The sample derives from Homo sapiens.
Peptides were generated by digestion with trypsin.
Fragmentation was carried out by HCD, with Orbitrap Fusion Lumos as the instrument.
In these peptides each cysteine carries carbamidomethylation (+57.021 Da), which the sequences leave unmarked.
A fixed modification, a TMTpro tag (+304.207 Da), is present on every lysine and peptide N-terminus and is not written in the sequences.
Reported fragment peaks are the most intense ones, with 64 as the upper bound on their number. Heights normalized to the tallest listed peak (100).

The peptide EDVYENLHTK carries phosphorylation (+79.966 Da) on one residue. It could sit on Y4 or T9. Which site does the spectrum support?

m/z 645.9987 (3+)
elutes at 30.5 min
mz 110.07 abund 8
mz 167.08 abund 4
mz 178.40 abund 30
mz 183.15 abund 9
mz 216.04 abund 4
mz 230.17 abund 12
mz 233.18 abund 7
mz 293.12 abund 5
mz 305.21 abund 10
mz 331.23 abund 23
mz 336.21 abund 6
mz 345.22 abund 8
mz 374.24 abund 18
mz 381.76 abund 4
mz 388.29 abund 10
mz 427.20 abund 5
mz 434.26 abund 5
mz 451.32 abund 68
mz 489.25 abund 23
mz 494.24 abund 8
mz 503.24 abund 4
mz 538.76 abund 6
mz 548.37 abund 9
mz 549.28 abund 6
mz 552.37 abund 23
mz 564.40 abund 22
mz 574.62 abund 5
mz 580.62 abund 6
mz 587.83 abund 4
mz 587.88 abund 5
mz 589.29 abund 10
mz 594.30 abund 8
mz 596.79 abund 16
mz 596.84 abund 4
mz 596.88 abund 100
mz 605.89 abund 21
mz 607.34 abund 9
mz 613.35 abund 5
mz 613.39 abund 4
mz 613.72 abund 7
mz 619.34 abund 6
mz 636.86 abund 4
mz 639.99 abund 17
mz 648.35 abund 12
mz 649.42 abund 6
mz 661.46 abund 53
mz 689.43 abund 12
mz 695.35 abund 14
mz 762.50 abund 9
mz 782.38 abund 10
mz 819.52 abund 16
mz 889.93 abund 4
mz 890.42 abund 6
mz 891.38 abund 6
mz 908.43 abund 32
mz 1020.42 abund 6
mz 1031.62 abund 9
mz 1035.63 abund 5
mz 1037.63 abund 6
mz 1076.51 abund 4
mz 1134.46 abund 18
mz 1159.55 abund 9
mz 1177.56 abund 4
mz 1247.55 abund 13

ion(s): y2 at 552.37, b6 at 1134.46 and b7 at 1247.55 | fits: Y4 | does not fit: T9. The modification resides on Y4; written in full, EDVY[+79.9663]ENLHTK.

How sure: probable, 95%
Annotation: 110.07 = immonium H; 216.04 = immonium Y(ph); 305.21 = intact tag; 336.21 = y3-H2O^2; 345.22 = y3^2; 434.26 = b1; 451.32 = y1; 494.24 = int ENLH; 549.28 = b2; 552.37 = y2; 639.99 = precursor-H2O^3; 648.35 = b3; 689.43 = y3; 891.38 = b4; 1020.42 = b5; 1134.46 = b6; 1247.55 = b7
Apparently also in the isolation window: SSDTSGS[+79.9663]PATPLK/3 at m/z 646.00, with 564.40 = y2; 594.30 = b3; 661.46 = y3; 695.35 = b4; 762.50 = y4; 782.38 = b5